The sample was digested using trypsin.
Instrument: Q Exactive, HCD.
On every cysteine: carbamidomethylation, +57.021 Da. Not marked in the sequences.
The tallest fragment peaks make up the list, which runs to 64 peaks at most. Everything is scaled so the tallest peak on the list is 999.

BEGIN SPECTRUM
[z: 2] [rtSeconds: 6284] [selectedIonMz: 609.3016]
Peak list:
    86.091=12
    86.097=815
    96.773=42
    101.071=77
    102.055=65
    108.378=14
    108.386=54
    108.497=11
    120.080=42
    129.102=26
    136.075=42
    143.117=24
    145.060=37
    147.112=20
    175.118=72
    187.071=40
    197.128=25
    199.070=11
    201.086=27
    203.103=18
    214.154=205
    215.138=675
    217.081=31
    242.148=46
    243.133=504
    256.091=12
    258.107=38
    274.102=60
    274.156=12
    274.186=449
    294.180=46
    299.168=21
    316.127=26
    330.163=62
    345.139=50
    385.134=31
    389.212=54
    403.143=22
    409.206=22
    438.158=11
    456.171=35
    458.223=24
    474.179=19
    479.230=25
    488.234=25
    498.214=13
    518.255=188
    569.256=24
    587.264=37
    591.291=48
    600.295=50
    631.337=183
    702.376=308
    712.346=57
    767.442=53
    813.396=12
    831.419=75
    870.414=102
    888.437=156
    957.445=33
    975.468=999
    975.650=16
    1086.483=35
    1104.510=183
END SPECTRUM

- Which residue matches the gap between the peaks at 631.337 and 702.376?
  A gap of 71.039 fits alanine (A), residue mass 71.037.

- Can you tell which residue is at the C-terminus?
  Residue: arginine (R).

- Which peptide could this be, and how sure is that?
  IESGEAIEDVR, 0.99

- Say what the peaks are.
  175.118 [y1]; 274.186 [y2]; 389.212 [y3]; 518.255 [y4]; 631.337 [y5]; 702.376 [y6]; 831.419 [y7]; 888.437 [y8]; 975.468 [y9]; 488.234 [y9 2+]; 1104.510 [y10]; 243.133 [b2]; 330.163 [b3]; 587.264 [b6]; 479.230 [y9-H2O 2+]; 498.214 [b5-H2O]; 569.256 [b6-H2O]; 215.138 [a2]; 600.295 [p-H2O 2+]; 145.060 [internal SG]; 187.071 [internal GE]; 199.070 [internal ES-H2O]; 201.086 [internal EA]; 217.081 [internal ES]; 256.091 [internal ESG-H2O]; 258.107 [internal GEA]; 274.102 [internal ESG]; 345.139 [internal SGEA]; 403.143 [internal ESGE]; 86.097 [Imm-L/I]; 102.055 [Imm-E]

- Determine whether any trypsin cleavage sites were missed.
  No missed cleavages.